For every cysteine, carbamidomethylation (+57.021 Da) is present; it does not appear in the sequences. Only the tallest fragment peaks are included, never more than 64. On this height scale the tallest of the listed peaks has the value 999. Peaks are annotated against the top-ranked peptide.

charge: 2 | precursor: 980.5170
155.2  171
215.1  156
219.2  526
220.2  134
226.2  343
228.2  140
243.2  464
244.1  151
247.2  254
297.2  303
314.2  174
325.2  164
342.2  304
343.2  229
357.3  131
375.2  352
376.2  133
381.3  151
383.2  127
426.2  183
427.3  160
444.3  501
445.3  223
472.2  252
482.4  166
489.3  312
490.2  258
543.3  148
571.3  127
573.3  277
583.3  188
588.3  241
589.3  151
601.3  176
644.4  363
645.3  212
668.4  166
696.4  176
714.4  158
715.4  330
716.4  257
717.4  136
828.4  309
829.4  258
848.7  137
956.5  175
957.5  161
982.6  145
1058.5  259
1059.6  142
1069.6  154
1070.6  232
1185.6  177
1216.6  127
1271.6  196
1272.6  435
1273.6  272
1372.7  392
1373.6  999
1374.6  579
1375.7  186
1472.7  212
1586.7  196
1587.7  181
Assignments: 155.2 -> y1 +K(+8), 226.2 -> y2 +A, 297.2 -> y3 +A, 444.3 -> y4 +F, 573.3 -> y5 +E, 644.4 -> y6 +A, 715.4 -> y7 +A, 828.4 -> y8 +L, 956.5 -> y9 +Q, 1069.6 -> y10 +L, 1271.6 -> y12 +SD, 1372.7 -> y13 +T, 247.2 -> b2 +FV, 375.2 -> b3 +Q, 489.3 -> b4 +N, 588.3 -> b5 +V, 426.2 -> y4-H2O, 848.7 -> y16-H2O++, 357.3 -> b3-H2O, 472.2 -> b4-NH3, 571.3 -> b5-NH3, 219.2 -> a2
Best candidate: FVQNVTSDLQLAAEFAAK(+8)
Confidence in the match: very strong
Alternative assignments: none close
Theoretical neutral mass: 1959.0193 Da
Error: +0.1 ppm
Matched intensity: 39%
Bonds covered: 15 of 17
Species: Homo sapiens
Observed mass: 1959.019 Da
Order not fixed by the main ion series: F1-V2, S7-D8

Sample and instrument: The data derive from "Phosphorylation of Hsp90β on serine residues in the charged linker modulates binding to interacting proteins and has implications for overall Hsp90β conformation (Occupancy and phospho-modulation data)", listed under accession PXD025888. The sample material stems from Homo sapiens. Analysis was carried out on Orbitrap Fusion. Fragment tolerance: 0.5 m/z.